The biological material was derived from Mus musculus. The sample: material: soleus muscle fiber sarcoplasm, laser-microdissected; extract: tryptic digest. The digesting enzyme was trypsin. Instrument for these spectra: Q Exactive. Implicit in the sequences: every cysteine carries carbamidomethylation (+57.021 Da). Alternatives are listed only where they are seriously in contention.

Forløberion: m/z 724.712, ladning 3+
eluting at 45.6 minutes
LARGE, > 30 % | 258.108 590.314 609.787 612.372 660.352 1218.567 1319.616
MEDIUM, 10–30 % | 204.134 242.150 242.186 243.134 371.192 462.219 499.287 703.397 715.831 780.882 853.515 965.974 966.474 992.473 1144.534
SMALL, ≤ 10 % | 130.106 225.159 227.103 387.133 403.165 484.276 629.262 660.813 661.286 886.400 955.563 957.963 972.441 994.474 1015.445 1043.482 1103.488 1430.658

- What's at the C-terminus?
  K, lysine.

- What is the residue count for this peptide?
  It has 19 residues.

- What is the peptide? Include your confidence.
  LKGEALLQTPECEIKEEGK
Posterior probability: 0.99

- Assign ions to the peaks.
  y2 204.134 | b2-NH3 225.159 | internal PE 227.103 | internal LQ 242.150 | b2 242.186 | internal EI 243.134 | internal GEA 258.108 | internal GEAL 371.192 | internal PEC 387.133 | internal CEI 403.165 | y4 462.219 | b5 499.287 | y5 590.314 | y10 2+ 609.787 | b6 612.372 | internal PECEI 629.262 | y6 703.397 | y12-NH3 2+ 715.831 | y13 2+ 780.882 | b8 853.515 | y17 2+ 965.974 | y17 2+ M+1 966.474 | y8 992.473 | y10 1218.567 | y11 1319.616 | y12-NH3 1430.658

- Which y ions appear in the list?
  y2, y4, y5, y6, y8, y10, y11, y13 and y17.